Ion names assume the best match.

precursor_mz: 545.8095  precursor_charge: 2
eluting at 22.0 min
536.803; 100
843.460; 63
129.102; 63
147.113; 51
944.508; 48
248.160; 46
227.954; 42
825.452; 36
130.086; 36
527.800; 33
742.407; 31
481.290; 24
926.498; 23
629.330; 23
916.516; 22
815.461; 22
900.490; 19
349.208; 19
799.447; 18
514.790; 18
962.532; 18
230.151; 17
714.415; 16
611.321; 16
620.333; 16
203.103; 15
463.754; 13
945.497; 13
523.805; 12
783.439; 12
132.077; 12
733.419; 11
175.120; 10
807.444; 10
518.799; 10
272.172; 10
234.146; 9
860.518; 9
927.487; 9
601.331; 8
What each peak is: 536.803 is parent-H2O²⁺ | 843.460 is b7 | 129.102 is y1-H2O | 147.113 is y1 | 944.508 is b8 | 248.160 is y2 | 825.452 is b7-H2O | 130.086 is y1-NH3 | 742.407 is b6 | 481.290 is y8²⁺ | 926.498 is b8-H2O | 629.330 is b5 | 916.516 is a8 | 815.461 is a7 | 349.208 is y3 | 230.151 is y2-H2O | 714.415 is a6 | 611.321 is b5-H2O | 203.103 is a2 | 463.754 is b8-H2O²⁺ | 860.518 is y7 | 927.487 is b8-NH3 | 601.331 is a5
Best hit: ETIRELTTK (0.99)
Calculated mass: 1089.6030 Da
Error: +1.3 ppm
Bonds covered: 6 of 8
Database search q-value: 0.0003
Precursor neutral mass: 1089.604 Da
Residues the ladder does not order: I3-E5

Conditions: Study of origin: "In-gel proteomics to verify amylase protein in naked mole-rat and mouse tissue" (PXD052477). Species in the dataset: Mus musculus and Heterocephalus glaber. Enzyme: trypsin. Instrument: Orbitrap Exploris 480; fragmentation: HCD.